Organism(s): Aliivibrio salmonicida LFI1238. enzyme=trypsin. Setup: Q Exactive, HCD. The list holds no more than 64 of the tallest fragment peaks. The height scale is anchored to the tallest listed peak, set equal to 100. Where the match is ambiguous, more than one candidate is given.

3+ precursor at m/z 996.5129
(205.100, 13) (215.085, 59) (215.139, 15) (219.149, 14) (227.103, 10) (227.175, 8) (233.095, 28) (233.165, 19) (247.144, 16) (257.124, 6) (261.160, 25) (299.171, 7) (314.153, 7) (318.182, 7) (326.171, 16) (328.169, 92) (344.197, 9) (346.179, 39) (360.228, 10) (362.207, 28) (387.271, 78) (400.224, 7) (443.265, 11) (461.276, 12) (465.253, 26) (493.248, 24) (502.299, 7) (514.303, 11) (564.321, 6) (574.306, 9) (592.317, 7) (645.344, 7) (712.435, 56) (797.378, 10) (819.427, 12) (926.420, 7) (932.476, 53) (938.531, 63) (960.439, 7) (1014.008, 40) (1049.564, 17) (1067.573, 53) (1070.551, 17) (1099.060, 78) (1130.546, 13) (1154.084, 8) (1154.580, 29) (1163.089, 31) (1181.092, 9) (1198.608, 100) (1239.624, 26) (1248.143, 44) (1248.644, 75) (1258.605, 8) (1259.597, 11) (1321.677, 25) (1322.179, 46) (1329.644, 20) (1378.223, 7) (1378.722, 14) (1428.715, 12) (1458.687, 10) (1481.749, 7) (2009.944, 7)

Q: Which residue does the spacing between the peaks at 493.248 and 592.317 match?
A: The two peaks differ by 99.069; this matches valine (V), residue mass 99.068.

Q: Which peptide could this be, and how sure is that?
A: MTLFVAQGLYPERLEGDEPEPLDIVR
Match confidence: 99%
Alternative assignments: none close

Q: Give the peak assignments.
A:
1198.608,y21^2+
328.169,b3-H2O
387.271,y3
1099.060,y19^2+
1248.644,y22^2+ 13C
938.531,y8
215.085,b2-H2O
712.435,y6
932.476,y16^2+
1067.573,y9
1322.179,y23^2+ 13C
1248.143,y22^2+
1014.008,y17^2+
346.179,b3
1163.089,y20^2+
1154.580,y20-NH3^2+
362.207,int. TLF
233.095,b2
465.253,a4
1239.624,y11
1321.677,y23^2+
261.160,int. LF
493.248,b4
233.165,int. LF-CO
1049.564,y9-H2O
1070.551,y18^2+
247.144,int. FV
326.171,int. PLD
215.139,int. TL
1378.722,y24^2+ 13C
219.149,int. FV-CO
205.100,a2
461.276,int. TLFV
819.427,y14^2+
227.103,int. PE
360.228,int. LFV
344.197,int. TLF-H2O
574.306,b5-H2O
1154.084,y20-H2O^2+
1378.223,y24^2+
592.317,b5
299.171,int. VAQ
645.344,b6-H2O
318.182,a3
502.299,y4
1481.749,y13
257.124,int. AQG
564.321,a5

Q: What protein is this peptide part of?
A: ADP compounds hydrolase NudE (nudE, B6ENW0), residues 124 to 149.

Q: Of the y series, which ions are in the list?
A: y3, y4, y6, y8, y9, y11, y13, y14, y16, y17, y18, y19, y20, y21, y22, y23 and y24.

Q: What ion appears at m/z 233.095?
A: The peak at m/z 233.095 comes from b2, that is, the first 2 residues (MT), charge 1+.

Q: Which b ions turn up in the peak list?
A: b2, b3, b4 and b5.